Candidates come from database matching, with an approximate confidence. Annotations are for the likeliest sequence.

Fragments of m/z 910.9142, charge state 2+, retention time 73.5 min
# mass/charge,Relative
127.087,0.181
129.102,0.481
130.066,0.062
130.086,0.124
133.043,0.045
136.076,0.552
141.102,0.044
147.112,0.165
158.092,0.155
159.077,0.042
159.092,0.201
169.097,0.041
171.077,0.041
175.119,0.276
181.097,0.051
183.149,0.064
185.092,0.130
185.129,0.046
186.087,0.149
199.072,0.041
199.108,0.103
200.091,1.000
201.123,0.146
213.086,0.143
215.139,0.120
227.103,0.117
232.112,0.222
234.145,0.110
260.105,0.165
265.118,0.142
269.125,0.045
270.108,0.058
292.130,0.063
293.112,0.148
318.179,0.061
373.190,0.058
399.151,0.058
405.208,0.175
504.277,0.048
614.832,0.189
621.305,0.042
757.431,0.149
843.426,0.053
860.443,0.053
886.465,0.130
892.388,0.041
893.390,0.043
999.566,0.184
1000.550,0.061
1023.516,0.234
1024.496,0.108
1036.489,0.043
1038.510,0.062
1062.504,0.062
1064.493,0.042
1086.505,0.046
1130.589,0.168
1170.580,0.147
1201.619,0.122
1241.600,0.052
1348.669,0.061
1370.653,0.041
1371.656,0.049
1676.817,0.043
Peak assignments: 147.11: y1 +K, 318.18: y3 +GN, 405.21: y4 +S, 504.28: y5 +V, 860.44: y8 +QEV, 1023.52: y9 +Y, 1170.58: y10 +F, 1241.60: y11 +A, 621.31: y11++, 1370.65: y12 +E, 293.11: b2 +YE, 129.10: y1-H2O, 130.09: y1-NH3, 843.43: y8-NH3, 265.12: a2, 136.08: Y immonium, 1371.66: y12 isotope
Leading candidate: YESAEAFYQEVVSGNK (prob. 0.90)
Molecular formula: C81H117N19O29
Monoisotopic mass: 1819.8265 Da
Matched intensity: 32%
Bond coverage: 10 of 15
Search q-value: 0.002
Protein match: Translation elongation factor EF1B beta/delta subunit guanine nucleotide exchange domain-containing protein (DPMN_124029, A0A9D4GVE3)
Observed mass: 1819.814 Da
Order taken from the database: Y1-E2, S3-A4, Q9-V11, G14-N15

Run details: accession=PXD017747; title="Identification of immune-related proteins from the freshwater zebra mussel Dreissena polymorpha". The sample was taken from Dreissena polymorpha. The proteins underwent trypsin digestion. MS/MS acquired on Q Exactive HF.